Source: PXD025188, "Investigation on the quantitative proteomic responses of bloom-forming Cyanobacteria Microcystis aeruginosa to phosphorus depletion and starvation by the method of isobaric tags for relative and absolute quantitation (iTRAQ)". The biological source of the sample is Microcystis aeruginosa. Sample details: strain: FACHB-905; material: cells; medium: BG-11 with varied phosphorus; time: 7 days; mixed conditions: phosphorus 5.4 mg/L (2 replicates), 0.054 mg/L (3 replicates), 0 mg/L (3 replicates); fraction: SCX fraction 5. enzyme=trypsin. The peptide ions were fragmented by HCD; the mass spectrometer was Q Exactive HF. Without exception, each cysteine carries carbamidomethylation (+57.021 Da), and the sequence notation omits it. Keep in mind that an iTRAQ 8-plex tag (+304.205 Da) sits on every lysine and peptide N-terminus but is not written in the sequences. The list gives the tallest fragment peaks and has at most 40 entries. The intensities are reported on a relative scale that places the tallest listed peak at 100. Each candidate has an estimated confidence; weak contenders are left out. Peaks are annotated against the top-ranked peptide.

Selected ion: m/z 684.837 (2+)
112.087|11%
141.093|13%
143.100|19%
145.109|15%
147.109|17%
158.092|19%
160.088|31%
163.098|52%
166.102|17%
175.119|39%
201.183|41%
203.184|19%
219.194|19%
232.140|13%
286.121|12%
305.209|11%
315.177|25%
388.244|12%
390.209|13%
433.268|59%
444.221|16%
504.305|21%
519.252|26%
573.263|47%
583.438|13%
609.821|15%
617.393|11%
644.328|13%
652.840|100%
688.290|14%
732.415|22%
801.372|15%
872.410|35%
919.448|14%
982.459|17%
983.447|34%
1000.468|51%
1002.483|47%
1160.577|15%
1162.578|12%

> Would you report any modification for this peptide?
Affirmative: oxidation on M7.

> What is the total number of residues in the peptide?
9 residues long.

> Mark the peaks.
precursor-CH4SO 2+ (652.840) | b1 (433.268) | y5-CH4SO (573.263) | y1 (175.119) | y8-CH4SO (872.410) | y3-CH4SO (315.177) | b4 (732.415) | b2 (504.305) | y1-NH3 (158.092) | y4-CH4SO (444.221) | y7-CH4SO (801.372) | y6-CH4SO (688.290) | y2 (232.140) | immonium R-NH3 (112.087) | b3 (617.393)

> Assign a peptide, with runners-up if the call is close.
QAIDEEM(ox)GR - 0.99

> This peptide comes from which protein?
Pyruvate dehydrogenase E1 component beta subunit (acoB, B0JP73), residues 12 to 20.

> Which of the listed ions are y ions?
y1 and y2.

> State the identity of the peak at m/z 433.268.
The peak at m/z 433.268 is assigned to b1, which represents the first residue (Q), charge 1+.

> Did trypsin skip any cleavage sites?
No.